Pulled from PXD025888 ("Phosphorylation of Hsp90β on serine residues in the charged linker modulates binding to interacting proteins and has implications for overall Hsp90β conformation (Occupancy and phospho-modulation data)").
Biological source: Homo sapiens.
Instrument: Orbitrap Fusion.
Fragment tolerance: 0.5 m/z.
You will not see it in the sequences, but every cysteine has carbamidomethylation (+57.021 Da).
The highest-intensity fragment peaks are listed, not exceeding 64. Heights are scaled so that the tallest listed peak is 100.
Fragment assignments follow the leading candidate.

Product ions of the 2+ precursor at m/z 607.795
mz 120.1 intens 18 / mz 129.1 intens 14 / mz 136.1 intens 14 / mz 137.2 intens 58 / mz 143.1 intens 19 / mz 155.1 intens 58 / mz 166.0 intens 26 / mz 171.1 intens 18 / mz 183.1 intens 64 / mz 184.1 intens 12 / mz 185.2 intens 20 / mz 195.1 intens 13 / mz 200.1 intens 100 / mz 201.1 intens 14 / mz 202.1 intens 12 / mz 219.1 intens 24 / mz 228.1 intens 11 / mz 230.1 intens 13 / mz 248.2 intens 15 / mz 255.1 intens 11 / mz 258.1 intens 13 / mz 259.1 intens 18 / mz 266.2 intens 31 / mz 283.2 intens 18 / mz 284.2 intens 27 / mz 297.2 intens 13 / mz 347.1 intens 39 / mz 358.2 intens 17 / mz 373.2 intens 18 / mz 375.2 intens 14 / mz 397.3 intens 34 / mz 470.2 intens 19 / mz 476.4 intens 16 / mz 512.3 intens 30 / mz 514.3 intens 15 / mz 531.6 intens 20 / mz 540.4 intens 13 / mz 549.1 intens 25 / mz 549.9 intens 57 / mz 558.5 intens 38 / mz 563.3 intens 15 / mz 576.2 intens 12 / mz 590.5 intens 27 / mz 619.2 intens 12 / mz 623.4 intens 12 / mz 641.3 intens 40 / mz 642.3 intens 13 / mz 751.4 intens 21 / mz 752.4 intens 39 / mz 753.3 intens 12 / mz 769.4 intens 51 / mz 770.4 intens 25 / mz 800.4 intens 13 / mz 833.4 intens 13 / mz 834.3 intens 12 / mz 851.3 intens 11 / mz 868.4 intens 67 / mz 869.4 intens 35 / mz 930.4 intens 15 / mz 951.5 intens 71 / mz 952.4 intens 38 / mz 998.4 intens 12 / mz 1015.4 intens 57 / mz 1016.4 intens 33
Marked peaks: [(155.1, "y1"), (284.2, "y2"), (397.3, "y3"), (512.3, "y4"), (641.3, "y5"), (769.4, "y6"), (868.4, "y7"), (1015.4, "y8"), (200.1, "b2"), (347.1, "b3"), (137.2, "y1-H2O"), (266.2, "y2-H2O"), (751.4, "y6-H2O"), (998.4, "y8-NH3"), (183.1, "b2-NH3"), (800.4, "b7-H2O"), (642.3, "y5 13C"), (770.4, "y6 13C"), (869.4, "y7 13C"), (1016.4, "y8 13C")]
Call: AQM[Oxidation]VQEDLEK[Label:13C(6)15N(2)] 99%
PTMs: oxidation on M3 and a heavy SILAC label on K10
Molecular formula: C43[13C]6H83N11[15N]2O20S
Monoisotopic mass: 1213.5740 Da
Explained intensity: 48%
Bond coverage: 8 of 9
Source protein: Moesin (MSN, P26038)
Position in protein: 449-458
Observed mass: 1213.575 Da